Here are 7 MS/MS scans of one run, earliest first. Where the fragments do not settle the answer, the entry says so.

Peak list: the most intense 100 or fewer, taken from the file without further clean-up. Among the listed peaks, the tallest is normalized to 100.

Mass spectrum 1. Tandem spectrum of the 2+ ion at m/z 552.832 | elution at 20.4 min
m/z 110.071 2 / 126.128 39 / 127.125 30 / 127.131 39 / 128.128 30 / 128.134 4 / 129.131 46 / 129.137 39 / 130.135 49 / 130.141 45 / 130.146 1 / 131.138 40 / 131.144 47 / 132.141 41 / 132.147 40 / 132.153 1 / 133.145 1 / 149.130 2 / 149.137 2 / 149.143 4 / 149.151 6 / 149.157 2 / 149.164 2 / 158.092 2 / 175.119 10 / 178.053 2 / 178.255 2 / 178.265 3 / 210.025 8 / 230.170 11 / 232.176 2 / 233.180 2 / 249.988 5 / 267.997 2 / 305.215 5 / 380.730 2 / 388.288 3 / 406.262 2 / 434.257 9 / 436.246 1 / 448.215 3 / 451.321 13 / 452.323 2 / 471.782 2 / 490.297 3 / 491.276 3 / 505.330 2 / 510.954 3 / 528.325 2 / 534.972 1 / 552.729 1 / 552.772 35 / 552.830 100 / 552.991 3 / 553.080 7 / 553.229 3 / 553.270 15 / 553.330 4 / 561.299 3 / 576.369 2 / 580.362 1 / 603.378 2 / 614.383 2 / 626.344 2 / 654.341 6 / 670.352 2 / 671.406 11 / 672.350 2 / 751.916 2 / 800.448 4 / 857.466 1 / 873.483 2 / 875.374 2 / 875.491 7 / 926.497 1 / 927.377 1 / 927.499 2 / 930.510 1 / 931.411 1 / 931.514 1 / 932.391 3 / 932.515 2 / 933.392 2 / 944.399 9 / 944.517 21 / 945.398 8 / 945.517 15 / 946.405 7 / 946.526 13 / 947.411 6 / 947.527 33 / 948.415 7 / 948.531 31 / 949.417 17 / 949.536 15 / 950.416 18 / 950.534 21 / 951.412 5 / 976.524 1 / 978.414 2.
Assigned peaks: no ion series assigned
Proposed peptide: none found

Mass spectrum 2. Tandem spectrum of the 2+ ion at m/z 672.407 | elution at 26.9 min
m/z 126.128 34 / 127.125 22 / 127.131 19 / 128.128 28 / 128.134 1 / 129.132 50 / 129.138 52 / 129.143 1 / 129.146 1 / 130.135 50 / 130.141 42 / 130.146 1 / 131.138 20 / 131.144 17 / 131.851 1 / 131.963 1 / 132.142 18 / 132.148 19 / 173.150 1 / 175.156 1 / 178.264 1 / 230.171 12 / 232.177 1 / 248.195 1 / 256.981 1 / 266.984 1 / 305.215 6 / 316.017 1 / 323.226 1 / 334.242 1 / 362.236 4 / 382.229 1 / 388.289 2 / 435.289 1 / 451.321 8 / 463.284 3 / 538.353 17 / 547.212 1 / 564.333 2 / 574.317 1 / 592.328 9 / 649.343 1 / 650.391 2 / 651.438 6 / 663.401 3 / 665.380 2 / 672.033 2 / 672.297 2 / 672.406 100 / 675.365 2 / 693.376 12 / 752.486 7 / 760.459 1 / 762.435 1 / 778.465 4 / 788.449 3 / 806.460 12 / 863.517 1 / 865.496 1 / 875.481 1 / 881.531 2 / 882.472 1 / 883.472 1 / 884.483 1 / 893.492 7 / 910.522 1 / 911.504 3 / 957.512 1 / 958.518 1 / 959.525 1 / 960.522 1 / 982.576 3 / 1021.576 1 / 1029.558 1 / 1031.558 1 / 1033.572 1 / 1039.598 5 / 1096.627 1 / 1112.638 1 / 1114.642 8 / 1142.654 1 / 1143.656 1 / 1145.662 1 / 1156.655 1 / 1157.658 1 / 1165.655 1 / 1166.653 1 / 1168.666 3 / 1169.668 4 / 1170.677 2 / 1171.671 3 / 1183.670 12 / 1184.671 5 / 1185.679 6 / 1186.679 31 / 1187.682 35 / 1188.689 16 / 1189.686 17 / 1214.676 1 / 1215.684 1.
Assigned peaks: y1 = 451.321, y2 = 538.353, y3 = 651.438, y4 = 752.486, y5 = 881.531, y6 = 982.576, b1 = 362.236, b2 = 463.284, b3 = 592.328, b4 = 693.376, b5 = 806.460, b6 = 893.492, y5-H2O = 863.517, b3-H2O = 574.317, b4-H2O = 675.365, b5-H2O = 788.449, b6-H2O = 875.481, a1 = 334.242, a2 = 435.289, a3 = 564.333, a4 = 665.380, a5 = 778.465, a6 = 865.496, precursor-H2O 2+ = 663.401, precursor 2+ = 672.406, tag ion = 305.215, reporter ion = 126.128, reporter ion = 127.125, reporter ion = 127.131, reporter ion = 128.128, reporter ion = 128.134, reporter ion = 129.132, reporter ion = 129.138, reporter ion = 129.143, reporter ion = 130.135, reporter ion = 130.141, reporter ion = 130.146, reporter ion = 131.138, reporter ion = 131.144, reporter ion = 132.142, reporter ion = 132.148
Proposed peptide: [TMTpro]-GTETISK[TMTpro]
Certainty: 90%
Elemental formula: C46[13C]14H104N10[15N]4O19
Taxon: Mus musculus

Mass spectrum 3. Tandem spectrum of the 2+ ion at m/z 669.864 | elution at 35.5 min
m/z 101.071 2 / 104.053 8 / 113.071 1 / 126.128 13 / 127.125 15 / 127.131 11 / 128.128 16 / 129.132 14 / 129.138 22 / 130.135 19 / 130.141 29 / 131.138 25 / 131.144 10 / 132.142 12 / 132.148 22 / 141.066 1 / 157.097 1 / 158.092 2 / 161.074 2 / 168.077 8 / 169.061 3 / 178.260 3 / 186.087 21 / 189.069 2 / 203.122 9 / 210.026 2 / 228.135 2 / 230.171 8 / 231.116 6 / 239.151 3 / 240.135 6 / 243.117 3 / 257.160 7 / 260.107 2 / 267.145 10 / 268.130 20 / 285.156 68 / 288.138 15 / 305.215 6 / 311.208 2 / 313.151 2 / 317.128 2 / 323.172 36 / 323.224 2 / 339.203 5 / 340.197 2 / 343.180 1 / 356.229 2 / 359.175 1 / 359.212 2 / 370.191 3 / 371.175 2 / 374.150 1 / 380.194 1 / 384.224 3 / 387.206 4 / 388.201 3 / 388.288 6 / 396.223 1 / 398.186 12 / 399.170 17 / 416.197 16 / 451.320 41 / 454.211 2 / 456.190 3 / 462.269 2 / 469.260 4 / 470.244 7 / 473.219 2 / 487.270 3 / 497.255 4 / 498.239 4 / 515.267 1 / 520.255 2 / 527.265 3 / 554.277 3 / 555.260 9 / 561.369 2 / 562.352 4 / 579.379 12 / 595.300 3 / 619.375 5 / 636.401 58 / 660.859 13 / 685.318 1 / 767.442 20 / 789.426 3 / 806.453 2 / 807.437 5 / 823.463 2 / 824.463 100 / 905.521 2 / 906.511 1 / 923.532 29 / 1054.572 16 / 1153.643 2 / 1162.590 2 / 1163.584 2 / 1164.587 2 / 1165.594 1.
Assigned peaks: no ion series assigned
Proposed peptide: not identified

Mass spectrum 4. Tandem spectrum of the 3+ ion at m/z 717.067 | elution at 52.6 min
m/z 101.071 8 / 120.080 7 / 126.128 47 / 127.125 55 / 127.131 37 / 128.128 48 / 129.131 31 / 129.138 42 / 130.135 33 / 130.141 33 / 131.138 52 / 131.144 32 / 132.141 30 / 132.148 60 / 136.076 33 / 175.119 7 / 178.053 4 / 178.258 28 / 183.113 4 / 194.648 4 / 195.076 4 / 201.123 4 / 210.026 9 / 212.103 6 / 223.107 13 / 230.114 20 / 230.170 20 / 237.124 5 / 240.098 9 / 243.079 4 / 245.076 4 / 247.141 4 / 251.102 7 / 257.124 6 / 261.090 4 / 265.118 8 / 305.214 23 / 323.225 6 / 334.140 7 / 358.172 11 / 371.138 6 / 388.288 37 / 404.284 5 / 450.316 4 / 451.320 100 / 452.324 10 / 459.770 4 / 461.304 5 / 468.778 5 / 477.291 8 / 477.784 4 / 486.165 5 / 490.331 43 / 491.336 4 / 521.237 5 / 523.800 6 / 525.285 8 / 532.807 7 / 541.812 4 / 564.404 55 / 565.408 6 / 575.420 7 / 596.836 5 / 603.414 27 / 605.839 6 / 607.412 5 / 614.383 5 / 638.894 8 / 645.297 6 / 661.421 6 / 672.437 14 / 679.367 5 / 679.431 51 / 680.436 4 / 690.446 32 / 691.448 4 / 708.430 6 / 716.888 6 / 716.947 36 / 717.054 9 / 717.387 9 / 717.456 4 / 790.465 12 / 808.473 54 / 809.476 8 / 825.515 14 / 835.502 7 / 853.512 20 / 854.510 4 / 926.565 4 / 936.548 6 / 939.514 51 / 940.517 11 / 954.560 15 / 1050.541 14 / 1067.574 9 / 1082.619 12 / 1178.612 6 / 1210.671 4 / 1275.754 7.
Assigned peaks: no ion series assigned
Proposed peptide: not identified

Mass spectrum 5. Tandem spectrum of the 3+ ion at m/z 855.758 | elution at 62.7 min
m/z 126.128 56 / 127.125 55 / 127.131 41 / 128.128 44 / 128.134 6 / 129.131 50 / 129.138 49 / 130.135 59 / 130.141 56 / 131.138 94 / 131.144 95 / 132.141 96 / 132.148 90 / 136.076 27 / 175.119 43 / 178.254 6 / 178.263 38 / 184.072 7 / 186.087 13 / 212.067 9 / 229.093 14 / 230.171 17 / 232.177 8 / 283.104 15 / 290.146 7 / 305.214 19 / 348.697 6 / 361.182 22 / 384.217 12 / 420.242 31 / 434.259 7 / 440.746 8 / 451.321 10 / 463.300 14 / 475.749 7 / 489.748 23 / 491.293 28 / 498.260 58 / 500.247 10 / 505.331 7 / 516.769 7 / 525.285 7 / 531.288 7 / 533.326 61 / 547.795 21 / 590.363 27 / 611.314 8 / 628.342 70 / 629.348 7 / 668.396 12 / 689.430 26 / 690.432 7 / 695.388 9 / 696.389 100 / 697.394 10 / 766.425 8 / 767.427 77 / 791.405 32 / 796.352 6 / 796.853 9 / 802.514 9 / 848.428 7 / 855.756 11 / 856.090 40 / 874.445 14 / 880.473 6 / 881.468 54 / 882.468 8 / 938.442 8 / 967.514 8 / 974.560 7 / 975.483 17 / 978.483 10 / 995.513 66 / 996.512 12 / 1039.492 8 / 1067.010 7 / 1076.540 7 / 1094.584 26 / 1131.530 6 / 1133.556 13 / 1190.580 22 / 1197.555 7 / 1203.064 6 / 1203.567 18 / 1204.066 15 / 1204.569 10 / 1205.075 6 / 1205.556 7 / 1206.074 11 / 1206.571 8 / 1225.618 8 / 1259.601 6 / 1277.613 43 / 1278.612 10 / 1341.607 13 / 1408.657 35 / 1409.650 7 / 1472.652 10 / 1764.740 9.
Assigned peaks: no ion series assigned
Proposed peptide: unassigned

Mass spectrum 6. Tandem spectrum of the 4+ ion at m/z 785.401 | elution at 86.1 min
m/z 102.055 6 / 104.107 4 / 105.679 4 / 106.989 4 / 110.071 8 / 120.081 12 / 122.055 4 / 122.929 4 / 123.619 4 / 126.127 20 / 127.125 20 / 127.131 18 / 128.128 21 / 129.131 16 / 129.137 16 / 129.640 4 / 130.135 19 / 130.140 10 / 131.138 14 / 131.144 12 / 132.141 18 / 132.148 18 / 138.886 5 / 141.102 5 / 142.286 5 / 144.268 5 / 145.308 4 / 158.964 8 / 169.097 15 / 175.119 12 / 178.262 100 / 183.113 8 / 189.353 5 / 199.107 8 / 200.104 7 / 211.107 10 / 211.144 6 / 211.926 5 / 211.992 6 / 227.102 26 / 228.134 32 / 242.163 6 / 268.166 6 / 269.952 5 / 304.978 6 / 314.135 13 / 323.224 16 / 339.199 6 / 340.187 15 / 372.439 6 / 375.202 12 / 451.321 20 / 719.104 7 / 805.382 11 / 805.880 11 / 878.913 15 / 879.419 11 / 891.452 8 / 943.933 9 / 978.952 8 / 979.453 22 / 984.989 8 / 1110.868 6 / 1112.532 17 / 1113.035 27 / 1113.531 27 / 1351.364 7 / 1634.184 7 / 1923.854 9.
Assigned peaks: no ion series assigned
Proposed peptide: not identified

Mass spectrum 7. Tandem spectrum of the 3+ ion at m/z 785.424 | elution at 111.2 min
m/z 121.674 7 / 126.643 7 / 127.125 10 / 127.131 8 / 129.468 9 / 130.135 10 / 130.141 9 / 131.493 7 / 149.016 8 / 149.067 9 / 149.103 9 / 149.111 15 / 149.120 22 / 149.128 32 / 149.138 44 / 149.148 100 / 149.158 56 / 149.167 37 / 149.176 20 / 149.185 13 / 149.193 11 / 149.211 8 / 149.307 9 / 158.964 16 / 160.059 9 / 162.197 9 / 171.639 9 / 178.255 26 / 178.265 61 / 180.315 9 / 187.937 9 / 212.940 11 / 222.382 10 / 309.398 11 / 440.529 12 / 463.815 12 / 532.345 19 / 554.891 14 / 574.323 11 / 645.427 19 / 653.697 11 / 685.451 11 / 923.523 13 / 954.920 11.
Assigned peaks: no ion series assigned
Proposed peptide: unknown

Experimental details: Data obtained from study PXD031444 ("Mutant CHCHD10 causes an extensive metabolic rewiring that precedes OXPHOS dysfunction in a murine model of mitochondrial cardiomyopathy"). The sample derives from Mus musculus. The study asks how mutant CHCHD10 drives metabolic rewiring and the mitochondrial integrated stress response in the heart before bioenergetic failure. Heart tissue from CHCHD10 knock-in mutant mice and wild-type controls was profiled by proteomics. Conditions of this sample: material: heart. Cleavage enzyme: trypsin. Fragment spectra were generated by HCD and measured on Orbitrap Fusion Lumos.